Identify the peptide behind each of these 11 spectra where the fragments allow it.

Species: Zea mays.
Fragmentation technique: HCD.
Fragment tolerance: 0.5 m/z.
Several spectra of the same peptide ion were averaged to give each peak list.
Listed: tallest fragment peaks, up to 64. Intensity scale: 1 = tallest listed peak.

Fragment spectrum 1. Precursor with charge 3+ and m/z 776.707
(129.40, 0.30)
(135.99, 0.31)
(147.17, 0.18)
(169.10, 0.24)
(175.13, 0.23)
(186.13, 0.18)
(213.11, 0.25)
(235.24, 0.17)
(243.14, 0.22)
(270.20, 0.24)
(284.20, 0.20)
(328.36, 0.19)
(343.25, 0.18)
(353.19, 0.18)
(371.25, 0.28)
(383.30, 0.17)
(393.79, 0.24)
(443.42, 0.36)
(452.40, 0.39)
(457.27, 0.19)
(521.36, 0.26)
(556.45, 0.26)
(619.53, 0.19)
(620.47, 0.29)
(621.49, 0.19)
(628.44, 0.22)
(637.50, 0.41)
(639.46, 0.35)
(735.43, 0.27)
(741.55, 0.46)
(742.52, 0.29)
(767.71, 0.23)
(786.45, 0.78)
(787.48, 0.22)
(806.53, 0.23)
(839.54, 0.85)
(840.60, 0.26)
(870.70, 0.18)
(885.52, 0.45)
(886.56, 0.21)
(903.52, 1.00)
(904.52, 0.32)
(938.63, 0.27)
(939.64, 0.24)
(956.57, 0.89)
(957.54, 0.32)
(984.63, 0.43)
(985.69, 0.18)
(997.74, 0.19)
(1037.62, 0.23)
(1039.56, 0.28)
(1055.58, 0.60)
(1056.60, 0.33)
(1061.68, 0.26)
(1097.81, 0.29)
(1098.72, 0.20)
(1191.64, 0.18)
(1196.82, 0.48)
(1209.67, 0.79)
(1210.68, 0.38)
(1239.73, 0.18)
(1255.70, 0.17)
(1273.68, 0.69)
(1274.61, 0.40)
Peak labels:
m/z 175.13: y1 +R
m/z 521.36: y5
m/z 620.47: y6 +V
m/z 735.43: y7 +D
m/z 806.53: y8 +A
m/z 903.52: y9 +P
m/z 452.40: y9^2+
m/z 1061.68: y11 +GT
m/z 1273.68: y13 +PD
m/z 637.50: y13^2+
m/z 235.24: b2 +HP
m/z 639.46: b5 +EFQ
m/z 786.45: b6 +F
m/z 393.79: b6^2+
m/z 885.52: b7 +V
m/z 443.42: b7^2+
m/z 956.57: b8 +A
m/z 1055.58: b9 +V
m/z 1255.70: y13-H2O
m/z 628.44: y13-H2O^2+
m/z 938.63: b8-H2O
m/z 1037.62: b9-H2O
m/z 787.48: b6 isotope
m/z 886.56: b7 isotope
m/z 957.54: b8 isotope
m/z 1056.60: b9 isotope
m/z 1274.61: y13 isotope
Peptide: HPEFQFVAVPDGTPADVAAM[Oxidation]GR (99%)
Monoisotopic mass: 2327.1005 Da

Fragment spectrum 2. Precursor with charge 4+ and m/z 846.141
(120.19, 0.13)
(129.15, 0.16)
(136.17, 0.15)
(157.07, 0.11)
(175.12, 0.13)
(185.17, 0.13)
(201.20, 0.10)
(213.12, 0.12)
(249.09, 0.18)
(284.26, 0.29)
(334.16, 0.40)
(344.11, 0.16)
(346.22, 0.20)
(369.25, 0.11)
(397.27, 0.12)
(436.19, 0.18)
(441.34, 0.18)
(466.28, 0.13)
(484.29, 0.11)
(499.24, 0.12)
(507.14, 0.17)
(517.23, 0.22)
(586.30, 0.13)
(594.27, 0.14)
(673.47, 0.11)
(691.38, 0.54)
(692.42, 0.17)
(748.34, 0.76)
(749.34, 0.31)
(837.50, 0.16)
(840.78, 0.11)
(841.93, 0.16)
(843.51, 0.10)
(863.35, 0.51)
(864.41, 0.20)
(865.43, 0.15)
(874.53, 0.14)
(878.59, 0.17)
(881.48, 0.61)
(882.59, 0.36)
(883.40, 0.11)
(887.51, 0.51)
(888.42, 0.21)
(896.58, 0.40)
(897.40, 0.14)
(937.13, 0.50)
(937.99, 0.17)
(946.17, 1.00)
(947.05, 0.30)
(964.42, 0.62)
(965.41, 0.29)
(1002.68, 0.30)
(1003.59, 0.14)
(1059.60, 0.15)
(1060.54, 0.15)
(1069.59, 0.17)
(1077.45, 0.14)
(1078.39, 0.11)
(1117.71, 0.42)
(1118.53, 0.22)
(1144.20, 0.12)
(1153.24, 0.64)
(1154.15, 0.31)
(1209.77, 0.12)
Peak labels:
m/z 175.12: y1 +R
m/z 436.19: y4 +SSS
m/z 507.14: y5 +A
m/z 594.27: y6 +S
m/z 691.38: y7 +P
m/z 346.22: y7^2+
m/z 748.34: y8 +G
m/z 863.35: y9 +D
m/z 964.42: y10 +T
m/z 1077.45: y11 +L
m/z 517.23: b6
m/z 896.58: b18^2+
m/z 946.17: b19^2+ +V
m/z 1002.68: b20^2+ +I
m/z 1117.71: b22^2+ +DD
m/z 1153.24: b23^2+ +A
m/z 1209.77: b24^2+ +L
m/z 157.07: y1-H2O
m/z 499.24: b6-H2O
m/z 887.51: b18-H2O^2+
m/z 937.13: b19-H2O^2+
m/z 1144.20: b23-H2O^2+
m/z 586.30: a7
m/z 841.93: precursor-H2O^4+
m/z 120.19: Imm-F
m/z 136.17: Imm-Y
m/z 692.42: y7 isotope
m/z 749.34: y8 isotope
m/z 864.41: y9 isotope
m/z 965.41: y10 isotope
m/z 1078.39: y11 isotope
Peptide: GPGPAHPAMPGYHFGDTTVIDDALTDGPSASSSR (90%)
Monoisotopic mass: 3380.5368 Da

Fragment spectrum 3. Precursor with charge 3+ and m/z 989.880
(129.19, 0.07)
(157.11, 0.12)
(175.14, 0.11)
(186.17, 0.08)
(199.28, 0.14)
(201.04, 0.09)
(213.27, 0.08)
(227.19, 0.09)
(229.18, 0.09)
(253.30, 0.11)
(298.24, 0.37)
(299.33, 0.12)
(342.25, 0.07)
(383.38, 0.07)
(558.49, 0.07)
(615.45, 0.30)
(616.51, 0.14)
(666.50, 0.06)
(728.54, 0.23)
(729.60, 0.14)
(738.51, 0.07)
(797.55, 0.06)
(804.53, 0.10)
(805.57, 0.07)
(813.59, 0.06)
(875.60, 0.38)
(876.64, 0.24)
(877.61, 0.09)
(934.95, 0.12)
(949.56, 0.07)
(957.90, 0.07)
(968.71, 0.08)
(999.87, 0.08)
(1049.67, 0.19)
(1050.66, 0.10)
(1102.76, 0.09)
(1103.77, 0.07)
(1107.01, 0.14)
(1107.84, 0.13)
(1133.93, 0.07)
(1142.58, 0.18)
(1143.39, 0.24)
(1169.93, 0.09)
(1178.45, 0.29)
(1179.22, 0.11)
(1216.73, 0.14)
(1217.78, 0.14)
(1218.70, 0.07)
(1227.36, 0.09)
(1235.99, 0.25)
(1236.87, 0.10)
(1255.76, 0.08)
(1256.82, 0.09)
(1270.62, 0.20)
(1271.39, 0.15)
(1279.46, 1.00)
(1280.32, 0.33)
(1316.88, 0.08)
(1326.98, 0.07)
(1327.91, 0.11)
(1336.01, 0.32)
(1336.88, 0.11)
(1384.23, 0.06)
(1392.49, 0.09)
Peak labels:
m/z 175.14: y1 +R
m/z 558.49: y6
m/z 615.45: y7 +G
m/z 728.54: y8 +I
m/z 875.60: y9 +F
m/z 1102.76: y11 +NL
m/z 1217.78: y12 +N[Deamidated]
m/z 1316.88: y13 +V
m/z 934.95: y18^2+
m/z 999.87: y19^2+ +E
m/z 1107.01: y21^2+ +NT
m/z 1142.58: y22^2+ +A
m/z 1178.45: y23^2+ +A
m/z 1235.99: y24^2+ +D
m/z 1279.46: y25^2+ +S
m/z 1336.01: y26^2+ +I
m/z 1392.49: y27^2+ +L
m/z 298.24: b3 +IAL
m/z 1255.76: b12
m/z 229.18: y2-NH3
m/z 1133.93: y22-H2O^2+
m/z 666.50: b7-H2O
m/z 383.38: a4
m/z 157.11: y1-H2O or a2
m/z 616.51: y7 isotope
m/z 729.60: y8 isotope
m/z 876.64: y9 isotope
m/z 1103.77: y11 isotope
m/z 1218.70: y12 isotope
Peptide: IALISDAANTERPSLVVN[Deamidated]NLFIGGALAAR (55%) or IALISDAANTERPSLVVNN[Deamidated]LFIGGALAAR (25%) or IALISDAAN[Deamidated]TERPSLVVNNLFIGGALAAR (20%)

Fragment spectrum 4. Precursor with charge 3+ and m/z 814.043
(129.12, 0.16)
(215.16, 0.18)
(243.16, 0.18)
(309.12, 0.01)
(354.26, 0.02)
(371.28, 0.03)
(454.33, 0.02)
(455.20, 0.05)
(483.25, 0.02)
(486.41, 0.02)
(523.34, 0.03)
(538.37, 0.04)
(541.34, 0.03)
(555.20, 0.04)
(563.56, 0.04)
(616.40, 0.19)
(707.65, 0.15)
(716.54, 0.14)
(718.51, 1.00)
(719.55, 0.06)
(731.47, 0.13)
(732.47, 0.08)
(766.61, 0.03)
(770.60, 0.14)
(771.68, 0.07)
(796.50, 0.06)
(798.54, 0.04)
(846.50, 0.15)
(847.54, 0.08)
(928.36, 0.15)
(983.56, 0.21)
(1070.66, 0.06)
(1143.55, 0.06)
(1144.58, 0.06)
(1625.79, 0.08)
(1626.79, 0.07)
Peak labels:
m/z 371.28: y3 +PVR
m/z 616.40: y6 +SSA
m/z 731.47: y7 +D
m/z 846.50: y8 +D
m/z 983.56: y9 +H
m/z 1143.55: y10 +C[Carbamidomethyl]
m/z 707.65: y13^2+ +NGV
m/z 1625.79: y15 +PD
m/z 928.36: y17^2+ +TK
m/z 243.16: b2 +IE
m/z 354.26: y3-NH3
m/z 770.60: y22-H2O^3+
m/z 215.16: a2
m/z 732.47: y7 isotope
m/z 847.54: y8 isotope
m/z 1626.79: y15 isotope
Peptide: IETNGATKPDNGVC[Carbamidomethyl]HDDSSAPVR (90%)
Monoisotopic mass: 2439.1085 Da

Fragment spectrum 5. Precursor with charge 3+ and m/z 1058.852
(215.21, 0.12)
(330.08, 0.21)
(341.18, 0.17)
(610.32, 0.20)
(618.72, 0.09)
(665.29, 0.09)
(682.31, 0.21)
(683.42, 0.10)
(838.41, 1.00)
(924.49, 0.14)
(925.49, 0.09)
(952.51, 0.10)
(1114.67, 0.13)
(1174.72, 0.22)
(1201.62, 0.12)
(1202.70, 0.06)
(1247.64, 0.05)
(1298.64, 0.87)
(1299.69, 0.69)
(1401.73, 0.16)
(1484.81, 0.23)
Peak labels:
m/z 838.41: y7
m/z 1114.67: y9 +YI
m/z 1201.62: y10 +S
m/z 1298.64: y11 +P
m/z 1484.81: y13 +DA
m/z 610.32: b6
m/z 341.18: b7^2+ +A
m/z 924.49: b9 +EN
m/z 682.31: b13^2+
m/z 925.49: b9 isotope
m/z 1202.70: y10 isotope
m/z 1299.69: y11 isotope
Peptide: GHENATAENGPWVITLDAPSYIPVMQHAR (90%)
Monoisotopic mass: 3173.5353 Da

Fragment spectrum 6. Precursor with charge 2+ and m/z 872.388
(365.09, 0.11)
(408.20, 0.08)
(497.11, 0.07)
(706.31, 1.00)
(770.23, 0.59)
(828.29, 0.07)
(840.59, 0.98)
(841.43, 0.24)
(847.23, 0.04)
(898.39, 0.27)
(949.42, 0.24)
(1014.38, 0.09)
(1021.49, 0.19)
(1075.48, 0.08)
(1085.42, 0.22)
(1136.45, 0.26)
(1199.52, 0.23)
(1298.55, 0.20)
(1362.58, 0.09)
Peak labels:
m/z 770.23: y6
m/z 898.39: y7 +K
m/z 1199.52: y10 +DAD
m/z 1362.58: y11 +Y
m/z 365.09: b3-NH3
m/z 828.29: b7-H2O
Peptide: FSFYDADKPM[Oxidation]YTSR (90%)
Monoisotopic mass: 1742.7610 Da

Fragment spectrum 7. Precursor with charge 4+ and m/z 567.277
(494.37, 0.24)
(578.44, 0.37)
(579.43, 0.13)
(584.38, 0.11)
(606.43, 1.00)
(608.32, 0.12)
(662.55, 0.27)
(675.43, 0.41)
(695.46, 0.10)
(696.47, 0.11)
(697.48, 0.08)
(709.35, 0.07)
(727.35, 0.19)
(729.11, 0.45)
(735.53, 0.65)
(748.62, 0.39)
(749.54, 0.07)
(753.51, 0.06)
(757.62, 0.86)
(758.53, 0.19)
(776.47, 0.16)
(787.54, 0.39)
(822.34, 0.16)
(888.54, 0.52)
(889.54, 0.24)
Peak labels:
m/z 787.54: y7
m/z 888.54: y8 +T
m/z 729.11: y14^2+
m/z 757.62: y15^2+ +G
m/z 606.43: b6
m/z 753.51: b7 +F
m/z 494.37: b15^3+
m/z 662.55: y13-H2O^2+
m/z 735.53: b7-H2O
m/z 889.54: y8 isotope
Peptide: HLNAGIFGN[Deamidated]GSDGHTLPSEVSR (60%) or none of these (40%)

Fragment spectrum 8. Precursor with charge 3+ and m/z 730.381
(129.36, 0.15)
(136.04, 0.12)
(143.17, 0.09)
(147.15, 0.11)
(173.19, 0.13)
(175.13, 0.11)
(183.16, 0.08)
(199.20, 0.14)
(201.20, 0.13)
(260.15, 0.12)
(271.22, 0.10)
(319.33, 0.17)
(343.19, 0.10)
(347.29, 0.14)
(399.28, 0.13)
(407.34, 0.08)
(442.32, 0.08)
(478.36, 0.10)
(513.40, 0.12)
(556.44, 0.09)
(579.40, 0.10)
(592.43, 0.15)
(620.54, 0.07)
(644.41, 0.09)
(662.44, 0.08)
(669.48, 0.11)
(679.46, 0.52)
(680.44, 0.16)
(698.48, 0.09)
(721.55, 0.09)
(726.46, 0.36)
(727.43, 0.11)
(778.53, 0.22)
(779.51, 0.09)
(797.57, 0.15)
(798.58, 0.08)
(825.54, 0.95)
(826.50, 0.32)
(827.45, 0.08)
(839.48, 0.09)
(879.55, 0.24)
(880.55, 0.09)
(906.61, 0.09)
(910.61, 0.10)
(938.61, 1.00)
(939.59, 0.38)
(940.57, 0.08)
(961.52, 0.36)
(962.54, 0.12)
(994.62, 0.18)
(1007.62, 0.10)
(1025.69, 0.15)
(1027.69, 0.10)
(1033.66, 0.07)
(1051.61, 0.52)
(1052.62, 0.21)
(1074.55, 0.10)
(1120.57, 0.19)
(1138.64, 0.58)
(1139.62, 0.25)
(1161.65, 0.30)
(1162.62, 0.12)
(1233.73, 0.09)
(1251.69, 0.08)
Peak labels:
m/z 147.15: y1 +K
m/z 260.15: y2 +L
m/z 347.29: y3 +S
m/z 478.36: y4 +M
m/z 592.43: y5 +N
m/z 679.46: y6 +S
m/z 778.53: y7 +V
m/z 879.55: y8 +T
m/z 994.62: y9 +D
m/z 1051.61: y10 +G
m/z 1138.64: y11 +S
m/z 1251.69: y12 +I
m/z 407.34: b4
m/z 579.40: b6 +GD
m/z 726.46: b7 +F
m/z 825.54: b8 +V
m/z 938.61: b9 +L
m/z 662.44: y6-NH3
m/z 1233.73: y12-H2O
m/z 698.48: a7
m/z 910.61: a9
m/z 680.44: y6 isotope
m/z 727.43: b7 isotope
m/z 779.51: y7 isotope
m/z 826.50: b8 isotope
m/z 880.55: y8 isotope
m/z 939.59: b9 isotope
m/z 1052.62: y10 isotope
m/z 1139.62: y11 isotope
Peptide: GVIHGDFVLISGDTVSNMSLK (99%)
Monoisotopic mass: 2188.1198 Da

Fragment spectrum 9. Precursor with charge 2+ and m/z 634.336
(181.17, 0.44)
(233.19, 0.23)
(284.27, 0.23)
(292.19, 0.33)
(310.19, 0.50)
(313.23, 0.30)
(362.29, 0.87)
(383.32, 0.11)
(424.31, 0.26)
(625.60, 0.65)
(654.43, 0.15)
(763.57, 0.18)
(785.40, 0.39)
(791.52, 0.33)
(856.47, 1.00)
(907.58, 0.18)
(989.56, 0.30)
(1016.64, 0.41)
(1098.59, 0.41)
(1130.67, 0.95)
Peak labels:
m/z 362.29: y3 +SQK
m/z 1130.67: y11
m/z 310.19: b3 +HDG
m/z 791.52: b8
m/z 292.19: b3-H2O
m/z 763.57: a8
m/z 625.60: precursor-H2O^2+
Peptide: HDGIAAIIDSQK (90%)
Monoisotopic mass: 1266.6568 Da

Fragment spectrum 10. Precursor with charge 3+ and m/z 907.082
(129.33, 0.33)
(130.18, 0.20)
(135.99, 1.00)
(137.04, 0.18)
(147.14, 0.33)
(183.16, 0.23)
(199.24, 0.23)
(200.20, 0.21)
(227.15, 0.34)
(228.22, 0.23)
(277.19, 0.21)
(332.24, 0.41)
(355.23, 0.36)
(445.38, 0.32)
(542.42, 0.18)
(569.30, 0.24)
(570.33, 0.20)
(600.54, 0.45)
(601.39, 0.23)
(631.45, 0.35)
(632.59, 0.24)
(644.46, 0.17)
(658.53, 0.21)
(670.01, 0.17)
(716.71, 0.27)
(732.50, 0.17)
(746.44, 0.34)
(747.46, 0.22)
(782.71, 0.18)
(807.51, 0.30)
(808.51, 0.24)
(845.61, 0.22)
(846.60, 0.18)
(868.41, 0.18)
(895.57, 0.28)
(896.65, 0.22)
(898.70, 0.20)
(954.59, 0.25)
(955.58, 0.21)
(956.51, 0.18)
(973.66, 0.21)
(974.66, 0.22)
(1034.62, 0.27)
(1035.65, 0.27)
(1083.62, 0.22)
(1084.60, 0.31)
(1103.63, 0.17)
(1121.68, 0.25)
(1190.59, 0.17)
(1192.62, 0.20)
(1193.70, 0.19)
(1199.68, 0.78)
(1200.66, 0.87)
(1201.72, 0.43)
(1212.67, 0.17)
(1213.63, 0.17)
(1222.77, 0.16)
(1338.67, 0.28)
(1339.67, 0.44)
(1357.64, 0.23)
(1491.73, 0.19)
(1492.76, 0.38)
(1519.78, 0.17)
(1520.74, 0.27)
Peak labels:
m/z 147.14: y1 +K
m/z 332.24: y3 +GQ
m/z 445.38: y4 +I
m/z 631.45: y5 +W
m/z 746.44: y6 +D
m/z 845.61: y7 +V
m/z 974.66: y8 +Q[Deamidated]
m/z 1103.63: y9 +E
m/z 1200.66: y10 +P
m/z 644.46: b6
m/z 807.51: b7 +Y
m/z 954.59: b8 +F
m/z 1083.62: b9 +E
m/z 542.42: b9^2+
m/z 1212.67: b10 +E
m/z 1519.78: b13 +GSY
m/z 1338.67: b12-H2O
m/z 670.01: b12-H2O^2+
m/z 747.46: y6 isotope
m/z 1201.72: y10 isotope
Peptide: GGRPEFYFEEGSYPEQ[Deamidated]VDWIGQK (99%)
Monoisotopic mass: 2718.2238 Da

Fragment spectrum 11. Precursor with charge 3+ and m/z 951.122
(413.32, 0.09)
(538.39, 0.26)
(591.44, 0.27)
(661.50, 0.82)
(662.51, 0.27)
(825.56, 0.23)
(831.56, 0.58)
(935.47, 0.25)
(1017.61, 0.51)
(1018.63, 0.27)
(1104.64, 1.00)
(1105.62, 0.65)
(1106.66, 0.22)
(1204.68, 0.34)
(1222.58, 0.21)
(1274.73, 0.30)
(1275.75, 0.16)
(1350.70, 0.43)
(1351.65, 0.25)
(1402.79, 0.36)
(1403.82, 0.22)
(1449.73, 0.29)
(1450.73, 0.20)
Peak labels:
m/z 661.50: y7
m/z 831.56: y9 +VA
m/z 1017.61: y11 +DA
m/z 1104.64: y12 +S
m/z 1274.73: y14 +AV
m/z 1402.79: y16 +GA
m/z 538.39: b5
m/z 935.47: b8 +SM[Oxidation]Y
m/z 1222.58: b11 +GTE
m/z 1350.70: b13 +GA
m/z 1449.73: b14 +V
m/z 662.51: y7 isotope
m/z 1018.63: y11 isotope
m/z 1105.62: y12 isotope
m/z 1275.75: y14 isotope
m/z 1351.65: b13 isotope
m/z 1403.82: y16 isotope
m/z 1450.73: b14 isotope
Peptide: HIDTASM[Oxidation]YGTEGAVGAAVSDAVAAGAVTSR (90%)
Monoisotopic mass: 2850.3454 Da